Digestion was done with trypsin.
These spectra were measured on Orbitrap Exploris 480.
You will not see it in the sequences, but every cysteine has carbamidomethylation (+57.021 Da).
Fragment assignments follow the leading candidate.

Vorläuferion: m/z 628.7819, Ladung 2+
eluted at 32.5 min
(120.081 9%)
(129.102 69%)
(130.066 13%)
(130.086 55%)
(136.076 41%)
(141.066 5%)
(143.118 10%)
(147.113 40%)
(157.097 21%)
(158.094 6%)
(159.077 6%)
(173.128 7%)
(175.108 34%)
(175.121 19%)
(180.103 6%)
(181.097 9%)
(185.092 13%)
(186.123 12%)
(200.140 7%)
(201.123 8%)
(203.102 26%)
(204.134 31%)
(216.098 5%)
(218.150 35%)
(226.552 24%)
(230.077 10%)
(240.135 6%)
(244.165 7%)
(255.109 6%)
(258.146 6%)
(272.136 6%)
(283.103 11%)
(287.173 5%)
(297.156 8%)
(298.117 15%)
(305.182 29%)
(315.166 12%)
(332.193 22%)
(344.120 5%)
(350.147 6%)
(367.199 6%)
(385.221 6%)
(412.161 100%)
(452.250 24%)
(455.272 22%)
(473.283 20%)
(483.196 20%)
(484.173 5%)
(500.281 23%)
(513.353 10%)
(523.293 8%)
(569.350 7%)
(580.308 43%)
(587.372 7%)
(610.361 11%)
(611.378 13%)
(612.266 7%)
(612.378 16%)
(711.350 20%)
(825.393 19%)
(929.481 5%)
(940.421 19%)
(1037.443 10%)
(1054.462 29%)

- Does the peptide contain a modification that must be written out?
  The answer is no.

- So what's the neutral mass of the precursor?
  1255.549 Da, found by subtracting 1.00728 from the m/z and multiplying the difference by 2.

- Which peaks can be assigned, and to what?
  120.081 → immonium F
129.102 → y1-H2O
130.086 → y1-NH3
147.113 → y1
175.108 → a2
185.092 → b2-H2O
186.123 → y2-H2O
203.102 → b2
204.134 → y2
287.173 → y3-H2O
305.182 → y3
344.120 → internal NDN
452.250 → y4
523.293 → y5
580.308 → y6
711.350 → y7
825.393 → y8
940.421 → y9
1037.443 → y10-NH3
1054.462 → y10

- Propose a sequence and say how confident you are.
  1. TTNDNMGAFTGK (confidence 99%)

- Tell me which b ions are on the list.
  b2.